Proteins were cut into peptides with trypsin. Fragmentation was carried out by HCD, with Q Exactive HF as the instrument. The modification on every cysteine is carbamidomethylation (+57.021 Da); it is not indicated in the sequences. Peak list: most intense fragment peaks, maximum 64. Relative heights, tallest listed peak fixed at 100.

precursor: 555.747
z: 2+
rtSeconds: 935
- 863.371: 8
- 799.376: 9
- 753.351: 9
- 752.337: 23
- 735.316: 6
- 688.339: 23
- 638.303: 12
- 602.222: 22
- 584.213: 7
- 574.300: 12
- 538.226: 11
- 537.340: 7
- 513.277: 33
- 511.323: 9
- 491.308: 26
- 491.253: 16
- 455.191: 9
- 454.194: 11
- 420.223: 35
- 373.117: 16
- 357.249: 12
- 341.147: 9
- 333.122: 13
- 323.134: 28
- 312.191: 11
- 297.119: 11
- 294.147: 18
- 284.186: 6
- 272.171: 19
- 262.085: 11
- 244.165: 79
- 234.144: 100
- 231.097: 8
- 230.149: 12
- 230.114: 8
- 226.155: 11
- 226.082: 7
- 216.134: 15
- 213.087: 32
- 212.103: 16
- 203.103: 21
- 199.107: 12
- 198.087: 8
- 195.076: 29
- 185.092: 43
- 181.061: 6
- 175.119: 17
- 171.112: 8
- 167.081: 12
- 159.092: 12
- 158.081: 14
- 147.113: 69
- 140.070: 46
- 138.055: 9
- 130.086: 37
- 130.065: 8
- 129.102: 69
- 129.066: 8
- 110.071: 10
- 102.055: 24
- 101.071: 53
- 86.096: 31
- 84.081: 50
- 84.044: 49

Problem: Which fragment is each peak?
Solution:
y_1+ +K: 147.113
y_2+ +S: 234.144
y_3+ +W: 420.223
y_6+ +NM[Oxidation]A: 752.337
b_2+ +ET: 231.097
y_1-H2O+: 129.102
y_1-NH3+: 130.086
y_2-H2O+: 216.134
y_5-CH4SO+: 574.300
y_6-CH4SO+: 688.339
y_6-NH3+: 735.316
y_7-NH3+: 863.371
b_2-H2O+: 213.087
b_3-H2O+: 341.147
b_4-H2O+: 455.191
b_5-H2O+: 602.222
a_1+: 102.055
a_2+: 203.103
internal NM[Oxidation]A: 333.122
E-H2O immonium: 84.044
K-NH3 immonium: 84.081
Q immonium: 101.071
W immonium: 159.092

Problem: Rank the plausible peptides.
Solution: ETQNM[Oxidation]AWSK
Assignment confidence: very strong

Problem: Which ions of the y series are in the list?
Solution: y1, y2, y3 and y6.